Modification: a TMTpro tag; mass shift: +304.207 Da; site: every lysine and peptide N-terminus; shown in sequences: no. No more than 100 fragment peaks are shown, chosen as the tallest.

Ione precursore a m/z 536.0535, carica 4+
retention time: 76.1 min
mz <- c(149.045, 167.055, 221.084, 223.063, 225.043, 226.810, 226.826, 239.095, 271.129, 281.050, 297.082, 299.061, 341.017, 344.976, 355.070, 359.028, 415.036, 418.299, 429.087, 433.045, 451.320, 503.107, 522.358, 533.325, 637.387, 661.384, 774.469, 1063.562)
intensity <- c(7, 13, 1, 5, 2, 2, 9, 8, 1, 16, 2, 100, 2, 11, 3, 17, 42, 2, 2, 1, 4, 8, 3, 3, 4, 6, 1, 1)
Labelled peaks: 418.299 -> b1, 451.320 -> y1, 522.358 -> y2, 533.325 -> b2, 637.387 -> y3, 661.384 -> b3, 774.469 -> b4, 1063.562 -> b7
Proposed peptides:
* IDQLSSDVQTLN(deam)AK: 85%
Modifications: deamidation on N12 | Elemental formula: C80[13C]14H159N19[15N]4O32 | Calculated monoisotopic mass: 2140.1873 Da | Share of listed intensity explained: 8% | Bond coverage: 8 of 13 | Precursor neutral mass: 2140.185 Da

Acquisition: Proteins were subjected to digestion with trypsin. Measured on Orbitrap Fusion Lumos.